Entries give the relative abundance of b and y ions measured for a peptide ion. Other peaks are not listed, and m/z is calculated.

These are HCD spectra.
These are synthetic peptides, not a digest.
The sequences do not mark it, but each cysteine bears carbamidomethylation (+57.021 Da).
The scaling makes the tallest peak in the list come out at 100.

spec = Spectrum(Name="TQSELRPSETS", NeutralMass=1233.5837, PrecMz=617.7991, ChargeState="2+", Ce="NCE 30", mz_values=np.array([1005.485,230.114,789.410,918.453,715.373,676.326,520.225,1028.501,207.098,317.146,565.278,446.188,514.754,899.458,1129.548,1133.543,106.050,559.272,336.140]), intensity_values=np.array([100,39,19,14,12,10,10,9,9,4,2,2,2,1,1,1,1,1,1]), ion=["y9+","b2+","y7+","y8+","b6+","y6+","y5+","b9+","y2+","b3+","b10++","b4+","b9++","b8+","b10+","y10+","y1+","b5+","y3+"])

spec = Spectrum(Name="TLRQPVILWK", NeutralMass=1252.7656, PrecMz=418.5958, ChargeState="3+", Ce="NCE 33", mz_values=np.array([499.299,333.192,559.360,371.240,446.276,147.113,250.153,298.679,695.420,215.139,520.324,658.429,576.866,808.504,378.244,755.481,348.214,596.352,186.124,921.588,280.184]), intensity_values=np.array([100,70,38,27,26,20,17,16,12,6,5,4,3,2,2,2,1,1,1,1,1]), ion=["b4+","y2+","y4+","b3+","y3+","y1+","b4++","b5++","b6+","b2+","y8++","y5+","y9++","b7+","y6++","y6+","b6++","b5+","b3++","b8+","y4++"])

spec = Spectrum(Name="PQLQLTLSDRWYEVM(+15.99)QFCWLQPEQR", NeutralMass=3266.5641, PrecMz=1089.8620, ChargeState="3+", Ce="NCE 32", mz_values=np.array([226.119,529.273,1116.526,339.203,956.495,1344.620,1263.594,303.178,657.331,770.416,175.119,467.261,1465.192]), intensity_values=np.array([100,54,30,28,26,26,23,21,19,18,17,16,13]), ion=["b2+","y4+","y8+","b3+","y7+","y20++","y9+","y2+","y5+","y6+","y1+","b4+","y22++"])

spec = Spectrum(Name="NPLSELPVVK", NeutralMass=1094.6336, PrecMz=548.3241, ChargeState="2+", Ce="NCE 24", mz_values=np.array([771.461,491.303,325.187,442.302,212.103,684.429,884.545,555.386,147.113,442.776,412.219,654.346,246.181,541.262,949.535,850.467,981.598,345.250,751.398,386.234]), intensity_values=np.array([100,73,43,39,28,28,27,25,14,11,10,9,7,4,4,3,1,1,1,1]), ion=["y7+","y9++","b3+","y4+","b2+","y6+","y8+","y5+","y1+","y8++","b4+","b6+","y2+","b5+","b9+","b8+","y9+","y3+","b7+","y7++"])

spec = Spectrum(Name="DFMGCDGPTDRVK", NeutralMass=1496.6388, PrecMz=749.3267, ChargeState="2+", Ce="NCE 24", mz_values=np.array([772.431,358.208,691.813,618.279,726.222,1104.510,552.759,263.103,887.458,402.282,394.143,451.165,1047.489,1235.551,715.410,147.113,1351.541,611.195,1096.371,524.248,626.740,676.274,1252.472,783.244,517.309,246.181]), intensity_values=np.array([100,99,68,56,42,36,32,30,19,16,12,11,10,10,8,8,8,7,6,6,4,2,2,2,2,2]), ion=["y7+","y6++","y12++","y11++","b6+","y10+","y10++","b2+","y8+","y3+","b3+","b4+","y9+","y11+","y6+","y1+","b12+","b5+","b10+","y9++","b11++","b12++","b11+","b7+","y4+","y2+"])

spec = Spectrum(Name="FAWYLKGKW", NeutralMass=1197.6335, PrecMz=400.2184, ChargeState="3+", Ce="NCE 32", mz_values=np.array([794.456,518.309,205.097,631.393,390.214,490.771,397.732,333.192,219.113,526.290]), intensity_values=np.array([100,73,64,60,54,25,21,21,13,10]), ion=["y6+","y4+","y1+","y5+","y3+","y7++","y6++","y2+","b2+","y8++"])

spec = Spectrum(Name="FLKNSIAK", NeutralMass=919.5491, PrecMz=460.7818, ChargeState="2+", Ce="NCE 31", mz_values=np.array([660.404,147.113,532.309,218.150,387.248,773.488,261.160,330.706,418.266,590.330,703.414]), intensity_values=np.array([100,50,39,29,24,23,16,15,14,12,6]), ion=["y6+","y1+","y5+","y2+","y7++","y7+","b2+","y6++","y4+","b5+","b6+"])

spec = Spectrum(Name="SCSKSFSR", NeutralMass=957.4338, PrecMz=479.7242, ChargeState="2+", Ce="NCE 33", mz_values=np.array([711.378,175.119,496.251,436.208,248.070,624.346,409.219,356.193,262.151,335.102,871.409]), intensity_values=np.array([100,67,57,46,29,25,15,9,8,5,3]), ion=["y6+","y1+","y4+","y7++","b2+","y5+","y3+","y6++","y2+","b3+","y7+"])